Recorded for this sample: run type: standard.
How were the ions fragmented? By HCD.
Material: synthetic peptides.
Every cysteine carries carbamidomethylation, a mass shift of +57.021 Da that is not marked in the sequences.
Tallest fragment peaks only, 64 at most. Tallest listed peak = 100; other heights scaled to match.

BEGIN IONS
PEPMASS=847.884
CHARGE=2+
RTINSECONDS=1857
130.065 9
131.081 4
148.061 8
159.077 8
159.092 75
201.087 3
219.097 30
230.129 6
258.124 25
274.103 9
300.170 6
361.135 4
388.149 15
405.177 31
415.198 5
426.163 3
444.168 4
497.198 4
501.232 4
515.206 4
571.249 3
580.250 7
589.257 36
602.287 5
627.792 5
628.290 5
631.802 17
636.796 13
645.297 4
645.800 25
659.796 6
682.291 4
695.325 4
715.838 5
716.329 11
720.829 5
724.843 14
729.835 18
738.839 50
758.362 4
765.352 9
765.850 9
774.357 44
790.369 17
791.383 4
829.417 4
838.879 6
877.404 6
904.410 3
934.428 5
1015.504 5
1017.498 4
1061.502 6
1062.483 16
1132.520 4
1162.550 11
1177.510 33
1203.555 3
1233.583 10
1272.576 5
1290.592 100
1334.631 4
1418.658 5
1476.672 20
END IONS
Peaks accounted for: y1 +E 148.061; y2 +A 219.097; y3 +W 405.177; y9 1061.502; y10 +T 1162.550; y11 +A 1233.583; y12 +T 1334.631; b2 +SA 159.077; b3 +D 274.103; b4 +S 361.135; b8 790.369; b9 +S 877.404; b10 +G 934.428; b11 +Q 1062.483; b12 +D 1177.510; b12(2+) 589.257; b13 +L 1290.592; b13(2+) 645.800; b14 +W 1476.672; b14(2+) 738.839; b15(2+) +A 774.357; y2-H2O 201.087; b5-H2O 444.168; b6-H2O 515.206; b12-H2O(2+) 580.250; b13-H2O 1272.576; b13-H2O(2+) 636.796; b14-H2O(2+) 729.835; b15-H2O(2+) 765.352; b15-NH3(2+) 765.850; a2 131.081; precursor-H2O(2+) 838.879; internal WA-CO 230.129; internal WA 258.124; internal LW 300.170; internal SGQD 388.149; internal DLW 415.198; immonium W 159.092
Interpretation: SADSTATRSGQDLWAE
Chance of being right: 99%
Mods: none
Matched intensity: 82%
Cleavages seen: 14 of 15
Residues the ladder does not order: S1-A2